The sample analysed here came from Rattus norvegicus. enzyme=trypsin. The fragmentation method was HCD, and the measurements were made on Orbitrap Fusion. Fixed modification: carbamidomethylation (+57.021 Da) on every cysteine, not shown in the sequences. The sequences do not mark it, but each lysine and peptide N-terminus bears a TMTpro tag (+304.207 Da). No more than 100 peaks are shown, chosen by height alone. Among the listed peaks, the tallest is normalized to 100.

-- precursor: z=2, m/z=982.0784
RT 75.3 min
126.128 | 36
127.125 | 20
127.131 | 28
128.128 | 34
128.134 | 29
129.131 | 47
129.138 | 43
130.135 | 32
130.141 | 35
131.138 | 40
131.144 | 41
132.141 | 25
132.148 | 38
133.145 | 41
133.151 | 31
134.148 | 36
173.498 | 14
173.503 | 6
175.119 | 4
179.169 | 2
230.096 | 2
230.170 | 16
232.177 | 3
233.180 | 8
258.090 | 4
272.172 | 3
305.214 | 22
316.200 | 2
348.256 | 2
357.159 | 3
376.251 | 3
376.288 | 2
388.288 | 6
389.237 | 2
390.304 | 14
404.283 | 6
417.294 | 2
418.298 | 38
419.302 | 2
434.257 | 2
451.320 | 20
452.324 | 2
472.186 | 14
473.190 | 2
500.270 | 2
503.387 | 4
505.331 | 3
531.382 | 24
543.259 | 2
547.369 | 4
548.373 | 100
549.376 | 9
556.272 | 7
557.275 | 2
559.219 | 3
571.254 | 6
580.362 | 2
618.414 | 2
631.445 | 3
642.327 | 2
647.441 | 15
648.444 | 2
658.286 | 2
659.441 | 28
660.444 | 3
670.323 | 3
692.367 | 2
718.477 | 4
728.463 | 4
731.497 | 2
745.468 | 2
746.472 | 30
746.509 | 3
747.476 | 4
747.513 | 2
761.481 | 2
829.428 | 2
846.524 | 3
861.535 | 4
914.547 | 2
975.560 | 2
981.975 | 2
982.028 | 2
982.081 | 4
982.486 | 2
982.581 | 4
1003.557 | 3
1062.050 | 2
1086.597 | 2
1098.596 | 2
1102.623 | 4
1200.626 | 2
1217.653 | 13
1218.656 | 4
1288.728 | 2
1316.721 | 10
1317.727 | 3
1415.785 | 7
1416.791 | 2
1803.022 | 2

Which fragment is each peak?
451.320 = y1 +K, 548.373 = y2 +P, 647.441 = y3 +V, 746.509 = y4 +V, 861.535 = y5 +D, 418.298 = b1 +L, 531.382 = b2 +L, 659.441 = b3 +Q, 746.472 = b4 +S, 1003.557 = b6 +PC, 1102.623 = b7 +V, 1217.653 = b8 +D, 1316.721 = b9 +V, 1415.785 = b10 +V, 728.463 = b4-H2O, 1200.626 = b8-NH3, 390.304 = a1, 503.387 = a2, 631.445 = a3, 718.477 = a4, 975.560 = a6, 1288.728 = a9, 982.081 = parent 2+, 230.096 = int PC-CO, 258.090 = int PC, 357.159 = int PCV, 472.186 = int PCVD, 571.254 = int PCVDV, 670.323 = int PCVDVV, 305.214 = cleaved tag, 126.128 = reporter, 127.125 = reporter, 127.131 = reporter, 128.128 = reporter, 128.134 = reporter, 129.131 = reporter, 129.138 = reporter, 130.135 = reporter, 130.141 = reporter, 131.138 = reporter, 131.144 = reporter, 132.141 = reporter, 132.148 = reporter, 133.145 = reporter, 133.151 = reporter, 134.148 = reporter, 419.302 = b1 iso1, 452.324 = y1 iso1, 473.190 = int PCVD iso1, 549.376 = y2 iso1, 648.444 = y3 iso1, 660.444 = b3 iso1, 747.476 = b4 iso1, 747.513 = y4 iso1, 982.581 = parent 2+ iso1, 1218.656 = b8 iso1, 1317.727 = b9 iso1, 1416.791 = b10 iso1

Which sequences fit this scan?
LLQSPCVDVVPK
Assignment confidence: 99%

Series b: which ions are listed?
b1, b2, b3, b4, b6, b7, b8, b9 and b10.

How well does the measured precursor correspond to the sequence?
The m/z calculates to 982.0807, so the error is -2.4 ppm.

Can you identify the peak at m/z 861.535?
m/z 861.535 corresponds to y5, i.e. the last 5 residues (DVVPK), charge 1+.

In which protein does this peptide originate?
Sodium-coupled neutral amino acid transporter 7 (Slc38a7, Q6JWR2), residues 25 to 36.